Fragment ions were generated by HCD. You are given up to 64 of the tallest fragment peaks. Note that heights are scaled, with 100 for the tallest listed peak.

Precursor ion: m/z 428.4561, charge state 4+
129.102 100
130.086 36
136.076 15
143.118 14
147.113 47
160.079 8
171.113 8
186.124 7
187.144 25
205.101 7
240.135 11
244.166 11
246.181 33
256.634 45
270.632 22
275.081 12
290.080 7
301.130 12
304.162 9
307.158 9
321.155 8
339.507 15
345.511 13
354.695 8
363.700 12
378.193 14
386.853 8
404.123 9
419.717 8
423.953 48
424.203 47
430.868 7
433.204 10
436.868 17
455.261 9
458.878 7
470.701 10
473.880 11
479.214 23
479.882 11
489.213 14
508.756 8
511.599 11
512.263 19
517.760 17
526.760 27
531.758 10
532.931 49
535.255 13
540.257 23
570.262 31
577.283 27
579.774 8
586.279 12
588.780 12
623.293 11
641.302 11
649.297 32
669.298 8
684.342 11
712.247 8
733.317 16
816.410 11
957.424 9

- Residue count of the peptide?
  Peptide length = 14 residues.

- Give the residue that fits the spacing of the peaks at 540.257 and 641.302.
  Peak-to-peak difference 101.045; matches threonine (T), residue mass 101.048.

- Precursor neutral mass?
  (m/z − 1.00728) × 4 = 1709.795 Da.

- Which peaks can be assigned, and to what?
  129.10 y1-18 | 423.95 precursor-18^4 | 424.20 precursor-17^4 | 147.11 y1 | 130.09 y1-17 | 246.18 y2 | 649.30 y5 | 540.26 b4 | 479.21 y8^2 | 270.63 b4^2 | 512.26 a4 | 733.32 b12^2 | 136.08 Imm-Y | 489.21 b12^3 | 535.26 y4 | 275.08 int NC[Carbamidomethyl] | 301.13 int YH | 586.28 y10^2 | 588.78 b10^2 | 641.30 b5 | 240.14 b2 | 623.29 b5-18 | 531.76 b9^2 | 470.70 y8-17^2 | 404.12 int NC[Carbamidomethyl]E | 957.42 y8 | 579.77 b10-18^2 | 321.16 b5^2 | 290.08 int C[Carbamidomethyl]E

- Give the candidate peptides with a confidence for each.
  [Gln->pyro-Glu]-QKYHTINGHNC[Carbamidomethyl]EVK - 99%

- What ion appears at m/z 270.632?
  The ion b4^2 accounts for m/z 270.632: the first 4 residues (QKYH), charge 2+.

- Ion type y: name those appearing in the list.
  y1, y2, y4, y5, y8 and y10.

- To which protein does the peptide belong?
  Heterogeneous nuclear ribonucleoprotein A3 (HNRNPA3, P51991), residues 186 to 199.

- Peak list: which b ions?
  b2, b4, b5, b9, b10 and b12.